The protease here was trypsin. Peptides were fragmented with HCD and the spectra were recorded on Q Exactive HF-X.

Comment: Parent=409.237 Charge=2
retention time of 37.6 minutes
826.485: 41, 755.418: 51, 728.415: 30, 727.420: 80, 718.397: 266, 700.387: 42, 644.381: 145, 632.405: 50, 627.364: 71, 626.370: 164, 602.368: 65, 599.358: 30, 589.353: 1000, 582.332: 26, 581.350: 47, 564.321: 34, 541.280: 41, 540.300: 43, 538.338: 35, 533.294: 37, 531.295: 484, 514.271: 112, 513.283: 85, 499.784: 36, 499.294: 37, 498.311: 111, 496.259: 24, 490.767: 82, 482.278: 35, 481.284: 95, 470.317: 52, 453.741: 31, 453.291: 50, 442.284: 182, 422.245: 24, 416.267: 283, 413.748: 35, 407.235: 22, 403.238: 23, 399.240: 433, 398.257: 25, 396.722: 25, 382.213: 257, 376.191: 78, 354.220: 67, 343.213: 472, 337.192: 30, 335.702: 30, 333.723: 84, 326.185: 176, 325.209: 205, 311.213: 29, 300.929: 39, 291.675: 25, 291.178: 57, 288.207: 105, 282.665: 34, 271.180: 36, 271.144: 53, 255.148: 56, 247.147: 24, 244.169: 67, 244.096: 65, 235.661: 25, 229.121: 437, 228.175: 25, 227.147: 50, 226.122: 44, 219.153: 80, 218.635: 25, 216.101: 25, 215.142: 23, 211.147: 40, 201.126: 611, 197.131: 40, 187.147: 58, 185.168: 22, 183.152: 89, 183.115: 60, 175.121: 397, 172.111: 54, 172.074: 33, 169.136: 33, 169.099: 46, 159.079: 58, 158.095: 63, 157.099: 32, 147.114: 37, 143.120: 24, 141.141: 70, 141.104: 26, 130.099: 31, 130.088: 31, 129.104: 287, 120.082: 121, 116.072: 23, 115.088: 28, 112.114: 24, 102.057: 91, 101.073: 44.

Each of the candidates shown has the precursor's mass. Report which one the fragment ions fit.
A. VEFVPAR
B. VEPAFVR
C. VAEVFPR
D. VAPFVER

Choose A, VEFVPAR. Number of matched b and y ions: 7 for A, 4 for B, 2 for C and 3 for D.

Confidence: 0.99
Identified fragments: 102.057 is immonium E; 120.082 is immonium F; 158.095 is y1-NH3; 175.121 is y1; 201.126 is a2; 229.121 is b2; 326.185 is y3-NH3; 343.213 is y3; 376.191 is b3; 442.284 is y4; 589.353 is y5; 700.387 is y6-H2O; 718.397 is y6